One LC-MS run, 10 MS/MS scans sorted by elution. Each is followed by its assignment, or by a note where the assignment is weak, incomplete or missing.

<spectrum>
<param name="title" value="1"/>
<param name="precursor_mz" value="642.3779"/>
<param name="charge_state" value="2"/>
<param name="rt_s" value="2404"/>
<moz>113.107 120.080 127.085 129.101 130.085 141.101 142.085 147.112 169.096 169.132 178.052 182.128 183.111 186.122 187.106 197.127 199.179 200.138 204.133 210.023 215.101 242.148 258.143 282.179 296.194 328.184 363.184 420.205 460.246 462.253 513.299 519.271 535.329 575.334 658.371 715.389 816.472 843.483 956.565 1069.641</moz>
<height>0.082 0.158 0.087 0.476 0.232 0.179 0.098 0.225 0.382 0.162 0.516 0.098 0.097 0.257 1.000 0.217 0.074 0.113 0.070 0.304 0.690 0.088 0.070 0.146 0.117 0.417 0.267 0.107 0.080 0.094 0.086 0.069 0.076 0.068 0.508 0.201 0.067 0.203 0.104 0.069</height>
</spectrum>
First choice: DVLLK(cam)PVVSEK
Assignment confidence: 75%
Peaks accounted for:
m/z 147.112: y1 +K
m/z 363.184: y3 +SE
m/z 462.253: y4 +V
m/z 658.371: y6 +PV
m/z 843.483: y7 +K(cam)
m/z 956.565: y8 +L
m/z 1069.641: y9 +L
m/z 535.329: y9(2+)
m/z 215.101: b2 +DV
m/z 328.184: b3 +L
m/z 129.101: y1-18
m/z 130.085: y1-17
m/z 258.143: y2-18
m/z 187.106: a2
m/z 169.132: PV-28 internal
m/z 197.127: PV internal
m/z 296.194: PVV internal

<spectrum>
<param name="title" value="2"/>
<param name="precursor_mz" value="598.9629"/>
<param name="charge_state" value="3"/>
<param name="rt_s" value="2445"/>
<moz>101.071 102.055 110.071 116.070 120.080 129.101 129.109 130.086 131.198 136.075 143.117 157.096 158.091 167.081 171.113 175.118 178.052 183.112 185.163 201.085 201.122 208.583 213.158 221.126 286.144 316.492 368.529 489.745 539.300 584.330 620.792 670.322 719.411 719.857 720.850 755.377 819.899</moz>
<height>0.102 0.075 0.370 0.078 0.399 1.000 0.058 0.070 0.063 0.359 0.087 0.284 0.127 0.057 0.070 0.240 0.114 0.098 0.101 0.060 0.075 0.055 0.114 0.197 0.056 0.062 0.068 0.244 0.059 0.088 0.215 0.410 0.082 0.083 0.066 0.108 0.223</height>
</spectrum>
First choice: GVEAVVFDRGGNQYAGR
Assignment confidence: 90%
Peaks accounted for:
m/z 175.118: y1 +R
m/z 489.745: y9(2+)
m/z 620.792: y11(2+) +FD
m/z 670.322: y12(2+) +V
m/z 719.857: y13(2+) +V
m/z 755.377: y14(2+) +A
m/z 819.899: y15(2+) +E
m/z 157.096: b2 +GV
m/z 158.091: y1-17
m/z 129.101: a2
m/z 143.117: AV-28 internal
m/z 171.113: AV internal
m/z 201.085: EA internal
m/z 101.071: Imm-Q
m/z 102.055: Imm-E
m/z 120.080: Imm-F
m/z 136.075: Imm-Y

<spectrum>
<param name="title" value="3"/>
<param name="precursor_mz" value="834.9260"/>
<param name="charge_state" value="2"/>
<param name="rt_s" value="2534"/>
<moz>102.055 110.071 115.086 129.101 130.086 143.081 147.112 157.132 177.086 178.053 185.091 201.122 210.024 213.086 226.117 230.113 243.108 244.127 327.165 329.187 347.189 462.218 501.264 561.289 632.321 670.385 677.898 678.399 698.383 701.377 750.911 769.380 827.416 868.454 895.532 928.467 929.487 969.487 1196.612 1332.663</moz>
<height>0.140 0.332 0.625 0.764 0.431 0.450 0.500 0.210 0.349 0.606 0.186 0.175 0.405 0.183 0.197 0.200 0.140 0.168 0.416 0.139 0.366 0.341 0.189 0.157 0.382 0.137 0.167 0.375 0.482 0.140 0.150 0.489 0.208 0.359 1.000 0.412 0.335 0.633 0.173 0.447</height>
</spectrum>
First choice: (carb)-VTTQNLTVHAVDAEK
Assignment confidence: 90%
Peaks accounted for:
m/z 147.112: y1 +K
m/z 347.189: y3 +AE
m/z 462.218: y4 +D
m/z 561.289: y5 +V
m/z 632.321: y6 +A
m/z 769.380: y7 +H
m/z 868.454: y8 +V
m/z 969.487: y9 +T
m/z 1196.612: y11 +NL
m/z 143.081: b1 +(carb)-V
m/z 244.127: b2 +T
m/z 129.101: y1-18
m/z 130.086: y1-17
m/z 329.187: y3-18
m/z 226.117: b2-18
m/z 327.165: b3-18
m/z 115.086: a1
m/z 201.122: TV internal
m/z 230.113: TQ internal
m/z 243.108: QN internal
m/z 102.055: Imm-E
m/z 110.071: Imm-H

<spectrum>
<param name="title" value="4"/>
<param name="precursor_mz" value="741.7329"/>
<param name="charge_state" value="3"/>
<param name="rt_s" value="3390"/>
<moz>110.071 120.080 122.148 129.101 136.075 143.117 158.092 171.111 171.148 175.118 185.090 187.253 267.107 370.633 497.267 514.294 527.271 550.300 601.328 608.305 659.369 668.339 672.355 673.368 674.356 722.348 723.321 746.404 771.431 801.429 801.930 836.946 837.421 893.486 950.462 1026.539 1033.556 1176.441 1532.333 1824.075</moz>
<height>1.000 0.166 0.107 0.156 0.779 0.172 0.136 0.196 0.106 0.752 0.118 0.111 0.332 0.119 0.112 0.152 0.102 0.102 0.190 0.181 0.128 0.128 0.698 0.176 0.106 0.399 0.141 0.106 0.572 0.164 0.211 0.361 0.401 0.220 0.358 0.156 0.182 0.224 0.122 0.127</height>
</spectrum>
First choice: VAEHLAPRDVTYVVASPLER picked at isotope +1
Assignment confidence: 99%
Peaks accounted for:
m/z 175.118: y1 +R
m/z 514.294: y4 +PLE
m/z 601.328: y5 +S
m/z 672.355: y6 +A
m/z 771.431: y7 +V
m/z 1033.556: y9 +YV
m/z 801.429: y14(2+)
m/z 836.946: y15(2+) +A
m/z 893.486: y16(2+) +L
m/z 1026.539: y18(2+) +EH
m/z 171.111: b2 +VA
m/z 550.300: b5 +EHL
m/z 158.092: y1-17
m/z 497.267: y4-17
m/z 668.339: b12-17(2+)
m/z 143.117: a2
m/z 185.090: SP internal
m/z 267.107: EH internal
m/z 110.071: Imm-H
m/z 136.075: Imm-Y
m/z 801.930: y14(2+) 13C

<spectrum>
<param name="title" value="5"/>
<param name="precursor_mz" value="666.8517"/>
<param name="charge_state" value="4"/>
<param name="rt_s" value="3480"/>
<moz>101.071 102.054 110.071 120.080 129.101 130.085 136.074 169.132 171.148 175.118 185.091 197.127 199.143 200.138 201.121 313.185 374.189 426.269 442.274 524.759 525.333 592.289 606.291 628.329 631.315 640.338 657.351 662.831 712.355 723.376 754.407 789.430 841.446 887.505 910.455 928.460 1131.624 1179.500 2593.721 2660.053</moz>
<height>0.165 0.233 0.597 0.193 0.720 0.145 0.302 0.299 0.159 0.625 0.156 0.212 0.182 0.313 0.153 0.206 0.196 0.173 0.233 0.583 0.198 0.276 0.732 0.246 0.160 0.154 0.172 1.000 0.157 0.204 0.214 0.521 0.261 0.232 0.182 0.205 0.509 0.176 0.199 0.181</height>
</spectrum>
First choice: SAERLAPHADYLVVNVSSPNTPGLR picked at isotope +1
Assignment confidence: 90%
Peaks accounted for:
m/z 175.118: y1 +R
m/z 442.274: y4 +PGL
m/z 754.407: y7 +PNT
m/z 841.446: y8 +S
m/z 628.329: b6
m/z 524.759: b10(2+)
m/z 606.291: b11(2+) +Y
m/z 662.831: b12(2+) +L
m/z 640.338: y6-17
m/z 171.148: VV-28 internal
m/z 185.091: SP internal
m/z 199.143: VV internal
m/z 313.185: VVN internal
m/z 426.269: LVVN internal
m/z 102.054: Imm-E
m/z 110.071: Imm-H
m/z 136.074: Imm-Y

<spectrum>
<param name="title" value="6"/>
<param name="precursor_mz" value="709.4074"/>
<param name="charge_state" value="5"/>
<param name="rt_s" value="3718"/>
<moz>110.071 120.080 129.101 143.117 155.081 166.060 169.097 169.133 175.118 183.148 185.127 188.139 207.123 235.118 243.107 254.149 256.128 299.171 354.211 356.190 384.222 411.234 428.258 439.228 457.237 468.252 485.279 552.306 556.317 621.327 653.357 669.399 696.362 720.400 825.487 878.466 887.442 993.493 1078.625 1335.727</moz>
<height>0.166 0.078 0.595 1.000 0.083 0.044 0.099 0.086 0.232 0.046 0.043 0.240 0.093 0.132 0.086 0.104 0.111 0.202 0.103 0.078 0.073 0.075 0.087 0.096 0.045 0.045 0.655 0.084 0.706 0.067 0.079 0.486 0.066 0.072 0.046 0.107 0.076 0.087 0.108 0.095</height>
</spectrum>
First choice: (cam)-IQGTIPHPIQGEKAAGVVLLKPASPGTGVIAGGPVR
Assignment confidence: 40%
Peaks accounted for:
m/z 175.118: y1 +R
m/z 428.258: y4 +GPV
m/z 485.279: y5 +G
m/z 556.317: y6 +A
m/z 669.399: y7 +I
m/z 825.487: y9 +GV
m/z 1335.727: y15
m/z 299.171: b2 +(cam)-IQ
m/z 356.190: b3 +G
m/z 457.237: b4 +T
m/z 354.211: y3-17
m/z 411.234: y4-17
m/z 468.252: y5-17
m/z 439.228: b4-18
m/z 552.306: b5-18
m/z 143.117: a1
m/z 155.081: PG internal
m/z 169.097: PA internal
m/z 185.127: IA internal
m/z 207.123: PH-28 internal
m/z 235.118: PH internal
m/z 254.149: GPV internal
m/z 256.128: PAS internal
m/z 384.222: KPAS internal
m/z 653.357: PIQGEK internal
m/z 110.071: Imm-H

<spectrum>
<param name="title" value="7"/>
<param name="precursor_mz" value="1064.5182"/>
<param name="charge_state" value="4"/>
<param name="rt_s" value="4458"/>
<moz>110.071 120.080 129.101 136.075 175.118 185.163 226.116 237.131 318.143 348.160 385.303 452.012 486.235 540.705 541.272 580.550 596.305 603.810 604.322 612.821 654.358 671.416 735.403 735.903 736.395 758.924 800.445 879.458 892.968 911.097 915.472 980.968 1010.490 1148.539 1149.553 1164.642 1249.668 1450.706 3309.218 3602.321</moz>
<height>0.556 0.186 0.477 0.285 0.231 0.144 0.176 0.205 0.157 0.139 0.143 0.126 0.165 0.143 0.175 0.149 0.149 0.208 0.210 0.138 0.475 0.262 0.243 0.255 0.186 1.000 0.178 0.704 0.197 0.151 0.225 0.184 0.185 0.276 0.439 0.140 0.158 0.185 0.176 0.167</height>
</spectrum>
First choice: TARPDLPQMLTMPGYSVVPEETDTKEKYDSAPVAAGPYK picked at isotope +2
Assignment confidence: 60%
Peaks accounted for:
m/z 1148.539: y21(2+)
m/z 541.272: b5
m/z 654.358: b6 +L
m/z 879.458: b8 +PQ
m/z 1010.490: b9 +M
m/z 612.821: b11(2+) +LT
m/z 129.101: y1-18
m/z 603.810: b11-18(2+)
m/z 604.322: b11-17(2+)
m/z 226.116: AGP internal
m/z 318.143: PGY internal
m/z 136.075: Imm-Y

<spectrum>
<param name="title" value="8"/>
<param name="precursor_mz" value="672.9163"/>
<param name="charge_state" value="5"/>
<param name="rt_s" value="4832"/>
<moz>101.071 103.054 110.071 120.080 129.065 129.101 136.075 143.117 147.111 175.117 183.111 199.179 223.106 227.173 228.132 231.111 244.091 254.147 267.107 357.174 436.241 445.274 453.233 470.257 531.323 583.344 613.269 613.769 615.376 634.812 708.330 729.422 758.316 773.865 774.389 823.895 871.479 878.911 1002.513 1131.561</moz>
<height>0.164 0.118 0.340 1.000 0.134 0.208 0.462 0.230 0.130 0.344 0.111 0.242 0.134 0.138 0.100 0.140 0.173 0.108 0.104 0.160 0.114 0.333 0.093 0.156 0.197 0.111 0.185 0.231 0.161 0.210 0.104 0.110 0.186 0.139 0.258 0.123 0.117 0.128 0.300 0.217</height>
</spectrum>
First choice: QFDGRGNYTFGLTEQVMFHEIDQDKIDR picked at isotope +1
Assignment confidence: 80%
Alternative assignments: QFDGRGN(deam)YTFGLTEQVMFHEIDQDKIDR (5%)
Peaks accounted for, taking the likeliest candidate:
m/z 175.117: y1 +R
m/z 531.323: y4 +KID
m/z 1002.513: y8
m/z 1131.561: y9 +E
m/z 634.812: y10(2+) +H
m/z 773.865: y12(2+) +MF
m/z 878.911: y14-17(2+)
m/z 758.316: b7-17
m/z 613.269: b11-18(2+)
m/z 613.769: b11-17(2+)
m/z 101.071: a1
m/z 228.132: QV internal
m/z 244.091: DQ internal
m/z 267.107: HE internal
m/z 357.174: EQV internal
m/z 110.071: Imm-H
m/z 120.080: Imm-F
m/z 136.075: Imm-Y

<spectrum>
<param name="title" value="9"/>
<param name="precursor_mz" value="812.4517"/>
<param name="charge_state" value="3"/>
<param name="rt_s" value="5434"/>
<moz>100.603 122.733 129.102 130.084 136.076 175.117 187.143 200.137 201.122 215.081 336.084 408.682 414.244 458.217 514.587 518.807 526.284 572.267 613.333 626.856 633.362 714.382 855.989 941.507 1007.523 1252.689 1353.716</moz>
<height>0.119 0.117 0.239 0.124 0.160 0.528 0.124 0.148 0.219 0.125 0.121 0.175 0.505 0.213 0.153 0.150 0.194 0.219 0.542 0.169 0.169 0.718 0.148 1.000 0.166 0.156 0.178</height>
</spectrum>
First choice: LGLTDPRFPLAAIQGAVTAQPAAR picked at isotope +1
Assignment confidence: 90%
Peaks accounted for:
m/z 175.117: y1 +R
m/z 414.244: y4 +PAA
m/z 613.333: y6 +AQ
m/z 714.382: y7 +T
m/z 941.507: y10 +GAV
m/z 1252.689: b12
m/z 626.856: b12(2+)
m/z 526.284: y11-18(2+)
m/z 201.122: VT internal

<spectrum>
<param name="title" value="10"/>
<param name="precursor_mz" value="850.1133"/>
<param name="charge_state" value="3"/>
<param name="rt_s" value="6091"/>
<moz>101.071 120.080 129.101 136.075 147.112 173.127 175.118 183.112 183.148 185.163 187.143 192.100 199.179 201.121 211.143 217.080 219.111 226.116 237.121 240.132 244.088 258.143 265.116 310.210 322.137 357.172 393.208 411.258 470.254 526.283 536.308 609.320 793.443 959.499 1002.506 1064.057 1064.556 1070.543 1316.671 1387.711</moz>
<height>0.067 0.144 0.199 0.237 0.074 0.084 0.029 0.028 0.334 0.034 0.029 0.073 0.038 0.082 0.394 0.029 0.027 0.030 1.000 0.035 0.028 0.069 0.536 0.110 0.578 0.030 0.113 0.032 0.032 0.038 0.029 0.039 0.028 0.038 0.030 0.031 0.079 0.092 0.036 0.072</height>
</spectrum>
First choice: TYGVPLVTDTLAFVYNKELFEK picked at isotope +1
Assignment confidence: 90%
Peaks accounted for:
m/z 147.112: y1 +K
m/z 536.308: y4 +LFE
m/z 793.443: y6 +KE
m/z 1070.543: y8 +YN
m/z 1316.671: y10 +FV
m/z 1387.711: y11 +A
m/z 1064.057: y18(2+)
m/z 265.116: b2 +TY
m/z 322.137: b3 +G
m/z 129.101: y1-18
m/z 258.143: y2-18
m/z 237.121: a2
m/z 173.127: VT-28 internal
m/z 183.112: VT-18 internal
m/z 183.148: PL-28 internal
m/z 201.121: VT internal
m/z 211.143: PL internal
m/z 217.080: TD internal
m/z 219.111: AF internal
m/z 310.210: VPL internal
m/z 411.258: PLVT internal
m/z 526.283: PLVTD internal
m/z 120.080: Imm-F
m/z 136.075: Imm-Y
m/z 1064.556: y18(2+) 13C

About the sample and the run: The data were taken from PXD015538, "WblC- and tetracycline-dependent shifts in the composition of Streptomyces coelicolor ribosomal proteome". Source organism: Streptomyces coelicolor A3(2). The study tests whether the antibiotic-responsive transcription factor WblC (WhiB7) changes the protein composition of ribosomes during tetracycline stress in Streptomyces coelicolor. 70S ribosome fractions from untreated wild type, tetracycline-treated wild type and tetracycline-treated ΔwblC cells were compared by label-free quantitative proteomics. Conditions of this sample: strain: A3(2); material: 70S ribosome fraction; genotype: wblC deletion mutant; treatment: tetracycline; dose: 0.25 µg/ml; time: 2 h. Protease: trypsin. Setup: Q Exactive, HCD.